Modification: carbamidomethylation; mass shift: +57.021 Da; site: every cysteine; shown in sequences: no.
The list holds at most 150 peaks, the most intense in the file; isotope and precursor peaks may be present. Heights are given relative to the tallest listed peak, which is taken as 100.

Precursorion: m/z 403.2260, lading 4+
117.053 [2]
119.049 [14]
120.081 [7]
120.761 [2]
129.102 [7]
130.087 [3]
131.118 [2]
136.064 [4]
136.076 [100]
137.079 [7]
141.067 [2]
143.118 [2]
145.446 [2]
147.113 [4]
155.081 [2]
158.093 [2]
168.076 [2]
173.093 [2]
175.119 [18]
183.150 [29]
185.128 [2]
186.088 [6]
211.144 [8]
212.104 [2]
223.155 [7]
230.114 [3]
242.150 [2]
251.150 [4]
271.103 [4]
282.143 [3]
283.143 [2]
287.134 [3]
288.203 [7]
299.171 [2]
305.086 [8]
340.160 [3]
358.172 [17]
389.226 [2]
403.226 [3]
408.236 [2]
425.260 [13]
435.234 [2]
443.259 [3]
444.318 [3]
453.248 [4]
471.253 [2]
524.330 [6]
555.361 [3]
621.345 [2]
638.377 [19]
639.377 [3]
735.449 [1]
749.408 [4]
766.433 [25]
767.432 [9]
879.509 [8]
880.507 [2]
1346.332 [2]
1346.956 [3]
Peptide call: ATQGIYPLQNVHIR
Conf.: 0.98
Modified residues: none; Theoretical neutral mass: 1608.8736 Da; Precursor mass error: +0.8 ppm; Matched intensity: 79%; From protein: Small ribosomal subunit protein eS1 (RPS1, A0A8S8ZXF1); Position in protein: 200-213; Precursor neutral mass: 1608.875 Da; Residues whose order the peaks leave open: A1-T2, Q3-G4, Y6-P7
Ion assignments:
- 136.076: imm. Y
- 183.150: int. PL-CO
- 766.433: y6
- 638.377: y5
- 175.119: y1
- 358.172: b4
- 425.260: y3
- 767.432: y6 isotope
- 879.509: y7
- 211.144: int. PL
- 137.079: imm. Y isotope
- 223.155: int. HI-CO
- 288.203: y2
- 524.330: y4
- 186.088: int. QG
- 453.248: b5-H2O
- 251.150: int. HI
- 749.408: y6-NH3
- 639.377: y5 isotope
- 230.114: int. TQ
- 340.160: b4-H2O
- 403.226: prec 4+
- 287.134: int. TQG
- 443.259: a5
- 158.093: y1-NH3
- 173.093: b2
- 242.150: int. LQ
- 880.507: y7 isotope
- 471.253: b5
- 299.171: int. QGI
- 408.236: y3-NH3
- 621.345: y5-NH3
- 212.104: int. TQ-H2O
- 155.081: b2-H2O

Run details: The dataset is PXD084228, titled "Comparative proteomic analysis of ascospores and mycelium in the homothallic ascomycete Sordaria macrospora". The sample material stems from Sordaria macrospora. The sample: genotype: wild type; medium: SWG medium. Cleaved with trypsin. Instrument: Q Exactive HF, HCD.